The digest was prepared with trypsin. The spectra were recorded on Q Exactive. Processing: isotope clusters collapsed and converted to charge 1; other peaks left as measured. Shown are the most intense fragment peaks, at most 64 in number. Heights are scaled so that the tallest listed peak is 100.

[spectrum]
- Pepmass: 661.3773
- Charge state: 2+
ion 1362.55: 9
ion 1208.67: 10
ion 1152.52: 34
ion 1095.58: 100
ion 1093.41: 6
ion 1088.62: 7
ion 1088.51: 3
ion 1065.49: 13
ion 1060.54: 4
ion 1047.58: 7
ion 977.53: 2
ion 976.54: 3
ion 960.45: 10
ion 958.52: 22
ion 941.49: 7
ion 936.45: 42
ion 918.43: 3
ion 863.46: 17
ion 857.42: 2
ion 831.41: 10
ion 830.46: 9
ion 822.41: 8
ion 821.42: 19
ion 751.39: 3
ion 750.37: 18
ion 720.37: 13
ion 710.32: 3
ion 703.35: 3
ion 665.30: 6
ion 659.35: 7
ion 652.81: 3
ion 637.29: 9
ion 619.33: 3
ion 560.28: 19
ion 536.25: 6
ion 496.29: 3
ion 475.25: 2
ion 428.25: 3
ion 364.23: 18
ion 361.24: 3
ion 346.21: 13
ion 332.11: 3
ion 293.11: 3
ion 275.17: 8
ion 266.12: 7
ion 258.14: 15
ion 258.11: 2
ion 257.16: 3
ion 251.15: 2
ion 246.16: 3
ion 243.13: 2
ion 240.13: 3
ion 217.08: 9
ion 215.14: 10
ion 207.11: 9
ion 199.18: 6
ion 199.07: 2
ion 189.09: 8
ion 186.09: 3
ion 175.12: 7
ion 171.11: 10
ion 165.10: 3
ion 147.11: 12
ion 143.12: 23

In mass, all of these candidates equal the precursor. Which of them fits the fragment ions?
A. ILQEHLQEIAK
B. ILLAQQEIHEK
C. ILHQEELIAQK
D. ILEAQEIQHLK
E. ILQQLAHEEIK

Answer: C

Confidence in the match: 99%
What each peak is: y1+ 147.11, a2+ 199.18, internal-EL-CO 215.14, internal-EL 243.13, internal-LH 251.15, y2-H2O+ 257.16, internal-QE 258.11, y2-NH3+ 258.14, internal-HQ 266.12, y2+ 275.17, y3+ 346.21, b3+ 364.23, b6+ 750.37, y7+ 830.46, b7+ 863.46, y8-NH3+ 941.49, y8+ 958.52, b8+ 976.54, b9+ 1047.58, y9+ 1095.58, y10+ 1208.67